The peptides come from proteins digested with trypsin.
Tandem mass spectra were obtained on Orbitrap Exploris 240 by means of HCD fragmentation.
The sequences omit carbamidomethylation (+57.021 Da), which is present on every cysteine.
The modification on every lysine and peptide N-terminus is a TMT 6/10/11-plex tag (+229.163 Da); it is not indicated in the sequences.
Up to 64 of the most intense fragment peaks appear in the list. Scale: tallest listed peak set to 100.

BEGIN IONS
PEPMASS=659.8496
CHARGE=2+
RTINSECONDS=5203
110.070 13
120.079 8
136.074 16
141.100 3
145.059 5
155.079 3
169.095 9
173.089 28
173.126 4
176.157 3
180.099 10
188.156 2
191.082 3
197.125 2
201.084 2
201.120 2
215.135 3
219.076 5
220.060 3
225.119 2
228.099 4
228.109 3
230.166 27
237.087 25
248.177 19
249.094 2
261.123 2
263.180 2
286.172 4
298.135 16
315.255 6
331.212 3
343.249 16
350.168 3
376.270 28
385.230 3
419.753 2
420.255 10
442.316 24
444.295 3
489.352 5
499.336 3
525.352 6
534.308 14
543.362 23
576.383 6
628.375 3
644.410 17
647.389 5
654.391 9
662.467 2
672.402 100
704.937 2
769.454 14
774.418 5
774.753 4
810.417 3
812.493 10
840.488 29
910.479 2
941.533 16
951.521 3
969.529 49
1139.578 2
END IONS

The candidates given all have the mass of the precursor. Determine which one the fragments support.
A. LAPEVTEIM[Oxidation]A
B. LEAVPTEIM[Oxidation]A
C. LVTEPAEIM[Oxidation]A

Pick C, LVTEPAEIM[Oxidation]A.

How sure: 99%
Explained peaks: {"int(PA-CO)": 141.100, "int(PA)": 169.095, "y2-CH4SO": 173.089, "int(VT-CO)": 173.126, "int(AE)": 201.084, "int(VT)": 201.120, "y2-H2O": 219.076, "tag ion": 230.166, "y2": 237.087, "int(IM[Oxidation])": 261.123, "y3-CH4SO": 286.172, "int(EPA)": 298.135, "a1": 315.255, "b1": 343.249, "y3": 350.168, "b2": 442.316, "b3-H2O": 525.352, "b3": 543.362, "a4": 644.410, "b4-H2O": 654.391, "b4": 672.402, "b5": 769.454, "a6": 812.493, "b6": 840.488, "a7": 941.533, "b7-H2O": 951.521, "b7": 969.529}